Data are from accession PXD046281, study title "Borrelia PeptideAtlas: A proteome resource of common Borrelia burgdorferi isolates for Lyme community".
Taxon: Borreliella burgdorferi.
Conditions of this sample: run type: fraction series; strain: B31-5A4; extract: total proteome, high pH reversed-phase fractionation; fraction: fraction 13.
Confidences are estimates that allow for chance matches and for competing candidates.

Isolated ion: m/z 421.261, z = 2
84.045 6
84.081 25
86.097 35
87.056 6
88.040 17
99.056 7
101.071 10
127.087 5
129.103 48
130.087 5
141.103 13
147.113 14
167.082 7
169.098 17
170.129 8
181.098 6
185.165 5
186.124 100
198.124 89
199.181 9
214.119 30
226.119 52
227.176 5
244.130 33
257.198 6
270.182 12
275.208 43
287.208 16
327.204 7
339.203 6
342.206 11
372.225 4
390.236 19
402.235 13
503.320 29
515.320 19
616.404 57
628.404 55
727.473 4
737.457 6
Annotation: no assignments
Candidates, best first: unknown